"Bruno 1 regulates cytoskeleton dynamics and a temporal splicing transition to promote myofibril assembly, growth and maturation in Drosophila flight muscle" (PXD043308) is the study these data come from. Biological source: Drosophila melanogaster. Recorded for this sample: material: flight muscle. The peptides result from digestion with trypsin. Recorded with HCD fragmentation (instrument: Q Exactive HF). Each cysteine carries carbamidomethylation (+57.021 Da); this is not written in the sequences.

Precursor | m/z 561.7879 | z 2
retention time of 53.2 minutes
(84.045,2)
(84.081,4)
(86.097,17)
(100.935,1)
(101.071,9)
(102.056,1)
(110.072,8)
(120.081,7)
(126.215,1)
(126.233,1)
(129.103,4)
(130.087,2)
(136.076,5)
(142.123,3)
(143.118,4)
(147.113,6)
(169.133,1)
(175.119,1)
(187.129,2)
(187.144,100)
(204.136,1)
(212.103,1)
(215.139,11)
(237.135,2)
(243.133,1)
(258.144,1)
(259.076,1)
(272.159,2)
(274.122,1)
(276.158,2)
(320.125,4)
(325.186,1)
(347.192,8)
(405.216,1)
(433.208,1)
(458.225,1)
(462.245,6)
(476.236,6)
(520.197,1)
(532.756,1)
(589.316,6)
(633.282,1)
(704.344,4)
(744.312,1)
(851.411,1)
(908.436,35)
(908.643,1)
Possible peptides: {"TIGFDIEAEK": "confident, 99%"}
Modified residues: none
Chemical formula: C50H79N11O18
Monoisotopic mass: 1121.5605 Da
Intensity explained: 79%
Bonds covered: 8 of 9
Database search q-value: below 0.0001
From protein: T-complex protein 1 subunit theta (CCT8, Q7K3J0)
Position in protein: 478-487
Order not shown by the fragments: T1-I2
Peak annotations: a2 187.144, y8 908.436, imm. L/I 86.097, b2 215.139, y3 347.192, imm. F 120.081, y4 476.236, y1 147.113, y5 589.316, int(GFD) 320.125, y6 704.344, imm. K-NH3 84.081, y1-H2O 129.103, y1-NH3 130.087, b3 272.159, imm. E-H2O 84.045, y2 276.158, y7 851.411, y4-H2O 458.225, y2-H2O 258.144, int(IGFD) 433.208, imm. E 102.056, int(IE) 243.133